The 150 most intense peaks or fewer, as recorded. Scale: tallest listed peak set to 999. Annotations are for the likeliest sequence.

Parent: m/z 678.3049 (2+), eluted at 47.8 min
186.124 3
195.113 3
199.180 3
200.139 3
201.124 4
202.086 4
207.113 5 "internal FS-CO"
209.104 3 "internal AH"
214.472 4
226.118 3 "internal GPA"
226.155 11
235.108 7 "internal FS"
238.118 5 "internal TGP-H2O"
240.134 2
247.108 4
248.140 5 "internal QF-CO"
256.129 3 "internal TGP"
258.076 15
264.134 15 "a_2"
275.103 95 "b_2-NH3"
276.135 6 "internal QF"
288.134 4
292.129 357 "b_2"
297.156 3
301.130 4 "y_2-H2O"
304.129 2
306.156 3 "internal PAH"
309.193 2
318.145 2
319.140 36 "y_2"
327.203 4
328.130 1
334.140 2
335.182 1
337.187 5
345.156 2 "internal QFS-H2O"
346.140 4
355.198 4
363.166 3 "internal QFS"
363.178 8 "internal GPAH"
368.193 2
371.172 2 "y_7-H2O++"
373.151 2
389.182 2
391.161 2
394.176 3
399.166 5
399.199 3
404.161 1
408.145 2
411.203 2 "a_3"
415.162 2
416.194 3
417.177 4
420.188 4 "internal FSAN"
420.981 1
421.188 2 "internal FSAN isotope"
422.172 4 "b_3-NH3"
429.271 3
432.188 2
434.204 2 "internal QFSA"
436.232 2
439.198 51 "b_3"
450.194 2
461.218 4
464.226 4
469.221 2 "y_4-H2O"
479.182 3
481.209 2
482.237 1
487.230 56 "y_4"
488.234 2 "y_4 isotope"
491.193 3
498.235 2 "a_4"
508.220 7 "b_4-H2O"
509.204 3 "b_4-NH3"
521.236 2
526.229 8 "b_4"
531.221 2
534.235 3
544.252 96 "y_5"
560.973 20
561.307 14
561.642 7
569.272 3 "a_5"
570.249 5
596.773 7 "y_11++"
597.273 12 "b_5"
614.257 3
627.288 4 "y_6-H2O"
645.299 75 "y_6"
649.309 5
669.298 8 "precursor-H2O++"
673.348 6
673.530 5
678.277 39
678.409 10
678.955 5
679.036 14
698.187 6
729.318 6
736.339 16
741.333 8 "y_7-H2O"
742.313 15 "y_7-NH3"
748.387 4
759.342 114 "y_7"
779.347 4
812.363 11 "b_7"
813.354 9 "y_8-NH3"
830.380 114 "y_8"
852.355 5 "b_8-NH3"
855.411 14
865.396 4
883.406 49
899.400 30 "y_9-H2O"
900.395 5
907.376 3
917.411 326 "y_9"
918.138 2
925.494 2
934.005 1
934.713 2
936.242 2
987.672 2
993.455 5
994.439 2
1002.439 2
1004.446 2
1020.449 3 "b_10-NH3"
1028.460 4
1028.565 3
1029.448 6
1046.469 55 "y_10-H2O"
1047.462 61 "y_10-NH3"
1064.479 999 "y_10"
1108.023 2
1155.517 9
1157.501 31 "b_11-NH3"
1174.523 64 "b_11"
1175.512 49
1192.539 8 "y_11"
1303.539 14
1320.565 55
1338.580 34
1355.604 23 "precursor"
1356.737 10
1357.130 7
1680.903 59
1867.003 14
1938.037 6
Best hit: YQFSANTGPAHY
Estimated confidence: almost certain, 99%
Elemental formula: C62H82N16O19
Bonds covered: 10 of 11
Protein match: Dual specificity tyrosine-phosphorylation-regulated kinase 1A (DYRK1A, Q13627)
Residues: 720-731

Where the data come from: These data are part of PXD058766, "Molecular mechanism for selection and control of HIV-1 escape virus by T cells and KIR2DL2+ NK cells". Species listed for the study: Homo sapiens and Human immunodeficiency virus 1. Sample details: strain: CD4.221-C*12:02; material: B lymphoblastoid cells; treatment: HIV-1 NL4-3 PolV472A infection; genotype: virus Pol V472A mutant; time: 3 days post infection; extract: HLA class I peptides (W6/32 immunoprecipitation); fraction: even fraction pool. Enzyme field: none; sample not digested. The spectra were recorded on Q Exactive HF.